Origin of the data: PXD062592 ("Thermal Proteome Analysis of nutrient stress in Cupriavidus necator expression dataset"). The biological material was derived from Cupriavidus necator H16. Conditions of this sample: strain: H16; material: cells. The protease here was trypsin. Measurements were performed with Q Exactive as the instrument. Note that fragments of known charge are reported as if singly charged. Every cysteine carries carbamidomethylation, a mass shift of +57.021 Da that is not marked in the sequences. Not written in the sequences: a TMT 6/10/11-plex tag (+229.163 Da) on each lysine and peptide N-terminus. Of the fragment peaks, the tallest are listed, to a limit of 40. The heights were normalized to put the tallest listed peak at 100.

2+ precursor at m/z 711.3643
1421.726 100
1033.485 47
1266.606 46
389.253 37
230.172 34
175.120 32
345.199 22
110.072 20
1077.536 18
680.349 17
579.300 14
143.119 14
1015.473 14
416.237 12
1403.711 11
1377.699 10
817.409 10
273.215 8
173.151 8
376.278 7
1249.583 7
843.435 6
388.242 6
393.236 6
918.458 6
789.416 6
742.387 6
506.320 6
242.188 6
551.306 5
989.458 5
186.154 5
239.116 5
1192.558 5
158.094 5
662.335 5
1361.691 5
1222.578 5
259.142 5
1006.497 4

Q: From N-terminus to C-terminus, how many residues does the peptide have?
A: Number of residues: 10.

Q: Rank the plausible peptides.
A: DAYTHTDLTR, secure

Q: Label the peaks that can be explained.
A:
  110.072 Imm-H
  158.094 y1-NH3
  175.120 y1
  230.172 tag ion
  239.116 internal-TH
  259.142 y2-NH3
  345.199 b1
  388.242 a2
  389.253 y3
  416.237 b2
  551.306 a3
  579.300 b3
  662.335 b4-H2O
  680.349 b4
  742.387 y6
  789.416 a5
  817.409 b5
  843.435 y7
  918.458 b6
  1006.497 y8
  1015.473 b7-H2O
  1033.485 b7
  1077.536 y9
  1421.726 precursor

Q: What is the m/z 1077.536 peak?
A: m/z 1077.536 represents y9, namely the last 9 residues (AYTHTDLTR), charge 1+.

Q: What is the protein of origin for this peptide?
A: Ribulose bisphosphate carboxylase large chain, plasmid (cbbL2, P42721), residues 353 to 362.

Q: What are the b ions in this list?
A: b1, b2, b3, b4, b5, b6 and b7.